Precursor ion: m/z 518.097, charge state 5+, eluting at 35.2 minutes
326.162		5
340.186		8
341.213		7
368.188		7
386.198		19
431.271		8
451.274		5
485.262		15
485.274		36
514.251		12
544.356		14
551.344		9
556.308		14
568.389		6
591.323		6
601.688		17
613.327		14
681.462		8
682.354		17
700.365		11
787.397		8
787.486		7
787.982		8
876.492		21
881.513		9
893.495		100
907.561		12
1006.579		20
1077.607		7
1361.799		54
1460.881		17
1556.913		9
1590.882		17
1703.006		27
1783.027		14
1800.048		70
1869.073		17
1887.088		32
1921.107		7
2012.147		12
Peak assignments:
431.271 y(3) +KRQ
544.356 y(4) +I
341.213 y(5)++ +H
893.495 y(7) +PD
1006.579 y(8) +I
1361.799 y(11) +NKL
1460.881 y(12) +V
787.486 y(13)++ +L
1703.006 y(14) +E
1800.048 y(15) +P
1887.088 y(16) +S
386.198 b(3) +KQE
485.274 b(4) +V
556.308 b(5) +A
613.327 b(6) +G
700.365 b(7) +S
787.397 b(8) +S
1556.913 y(13)-NH3
1783.027 y(15)-NH3
1869.073 y(16)-H2O
368.188 b(3)-H2O
682.354 b(7)-H2O
340.186 internal-PEL
591.323 internal-PDHIK
787.982 y(13)++ isotope
Sequence: KQEVAGSSPELVNKLIPDHIKRQ (0.99)
Backbone bonds with an ion: 15 of 22; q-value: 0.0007; Specificity: one end was not made by the enzyme; Stretches of unproven order: K1-E3, N13-L15, P17-D18, K21-Q23

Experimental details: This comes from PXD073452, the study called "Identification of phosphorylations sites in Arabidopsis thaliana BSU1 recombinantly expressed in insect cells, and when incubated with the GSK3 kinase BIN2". The sample comes from Arabidopsis thaliana. The proteins were cleaved with chymotrypsin.